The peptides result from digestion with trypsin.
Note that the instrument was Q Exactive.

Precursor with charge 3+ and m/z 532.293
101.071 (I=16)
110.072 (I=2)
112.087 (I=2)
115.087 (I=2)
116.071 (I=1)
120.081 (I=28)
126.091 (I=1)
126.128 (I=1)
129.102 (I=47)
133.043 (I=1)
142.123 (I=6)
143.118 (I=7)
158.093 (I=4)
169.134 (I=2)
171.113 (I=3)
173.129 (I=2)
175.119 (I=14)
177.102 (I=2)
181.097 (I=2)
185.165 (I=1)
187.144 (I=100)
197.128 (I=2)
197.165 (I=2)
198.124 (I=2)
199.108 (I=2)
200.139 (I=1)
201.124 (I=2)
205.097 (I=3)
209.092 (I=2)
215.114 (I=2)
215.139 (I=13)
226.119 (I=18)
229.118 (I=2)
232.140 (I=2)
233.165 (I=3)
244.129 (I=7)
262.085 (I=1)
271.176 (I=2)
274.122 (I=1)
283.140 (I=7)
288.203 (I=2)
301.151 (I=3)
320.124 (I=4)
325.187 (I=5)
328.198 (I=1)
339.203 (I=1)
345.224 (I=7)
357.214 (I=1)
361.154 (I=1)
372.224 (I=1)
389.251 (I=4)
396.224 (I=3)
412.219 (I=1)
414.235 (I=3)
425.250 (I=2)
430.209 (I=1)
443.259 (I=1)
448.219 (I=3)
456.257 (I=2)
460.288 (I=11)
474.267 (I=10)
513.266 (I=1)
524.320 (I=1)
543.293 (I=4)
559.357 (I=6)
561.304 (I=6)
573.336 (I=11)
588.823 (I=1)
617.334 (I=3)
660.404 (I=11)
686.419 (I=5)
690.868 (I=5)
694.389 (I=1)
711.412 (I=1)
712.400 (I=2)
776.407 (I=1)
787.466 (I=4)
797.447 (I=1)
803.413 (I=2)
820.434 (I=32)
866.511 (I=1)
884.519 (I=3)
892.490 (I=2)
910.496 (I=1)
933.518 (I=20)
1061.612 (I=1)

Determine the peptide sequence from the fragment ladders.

Precursor at m/z 532.293 and 3+, hence neutral mass 1593.857 Da.

y series, read from the C-terminus, starting from water plus a proton (19.018):
y1 175.119: +156.101 = R
y2 288.203: +113.084 = L/I
y3 389.251: +101.048 = T
y4 460.288: +71.037 = A
y5 559.357: +99.069 = V
y6 660.404: +101.047 = T
y7 820.434: +160.030 = C(+57.02)
y8 933.518: +113.084 = L/I
y9 1061.612: +128.094 = K
Intact peptide (MH+) less the final y ion: 533.25 = residues not identified by this step

Result: [gap 533.25]KLC(cam)TVATLR, incomplete where a mass is shown. Any L could be I.

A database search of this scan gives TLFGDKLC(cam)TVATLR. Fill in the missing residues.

- TLFGD: calculated 533.249, observed 533.25
Its calculated mass is 1593.855 Da, and the precursor gives 1593.857.

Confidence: near certain, 99%
Fragment annotation: [(112.087, "immonium R-NH3"), (120.081, "immonium F"), (133.043, "immonium C(cam)"), (143.118, "VA-CO internal"), (158.093, "y(1)-NH3"), (171.113, "VA internal"), (173.129, "TV-CO internal"), (175.119, "y(1)"), (177.102, "FG-CO internal"), (187.144, "a(2)"), (197.128, "b(2)-H2O"), (201.124, "TV internal"), (205.097, "FG internal"), (215.139, "b(2)"), (244.129, "DK internal"), (262.085, "C(cam)T internal"), (271.176, "y(2)-NH3"), (274.122, "LC(cam) internal"), (288.203, "y(2)"), (301.151, "GDK internal"), (320.124, "FGD internal"), (357.214, "DKL internal"), (361.154, "C(cam)TV internal"), (372.224, "y(3)-NH3"), (389.251, "y(3)"), (414.235, "GDKL internal"), (443.259, "y(4)-NH3"), (448.219, "FGDK internal"), (460.288, "y(4)"), (559.357, "y(5)"), (588.823, "y(10)++"), (617.334, "y(11)++"), (660.404, "y(6)"), (690.868, "y(12)++"), (803.413, "y(7)-NH3"), (820.434, "y(7)"), (933.518, "y(8)"), (1061.612, "y(9)")]